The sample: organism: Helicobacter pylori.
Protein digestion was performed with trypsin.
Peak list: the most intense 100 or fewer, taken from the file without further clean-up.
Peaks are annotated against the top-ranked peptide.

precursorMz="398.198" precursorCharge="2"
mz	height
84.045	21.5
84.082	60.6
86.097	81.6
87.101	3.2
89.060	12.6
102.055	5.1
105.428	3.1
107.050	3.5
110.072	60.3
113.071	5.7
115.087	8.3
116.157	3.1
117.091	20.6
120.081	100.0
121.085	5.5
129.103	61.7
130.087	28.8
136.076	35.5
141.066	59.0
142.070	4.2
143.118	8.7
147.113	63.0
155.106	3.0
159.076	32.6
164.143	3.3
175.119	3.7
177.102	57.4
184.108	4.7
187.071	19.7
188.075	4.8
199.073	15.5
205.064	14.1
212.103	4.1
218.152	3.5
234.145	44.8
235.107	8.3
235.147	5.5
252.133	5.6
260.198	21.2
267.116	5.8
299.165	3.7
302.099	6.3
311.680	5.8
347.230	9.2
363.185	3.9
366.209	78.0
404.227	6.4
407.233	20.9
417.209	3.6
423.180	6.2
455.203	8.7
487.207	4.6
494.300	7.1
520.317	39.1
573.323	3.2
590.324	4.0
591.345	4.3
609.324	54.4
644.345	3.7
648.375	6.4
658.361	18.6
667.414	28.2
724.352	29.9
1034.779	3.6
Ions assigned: immonium K-NH3 = 84.08; immonium L/I = 86.10; immonium L/I+i = 87.10; immonium F = 120.08; immonium F+i = 121.09; y1-H2O = 129.10; y1-NH3 = 130.09; y1 = 147.11; a2 = 159.08; b2 = 187.07; b2+i = 188.08; y2 = 234.15; y2+i = 235.15; b3 = 302.10; y3 = 347.23; y4 = 494.30; y5 = 609.32; y6 = 724.35
Sequence: ADDFISK (0.99)
Mods: none; Calculated mass: 794.3810 Da; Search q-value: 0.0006; Organism: Helicobacter pylori; Precursor neutral mass: 794.381 Da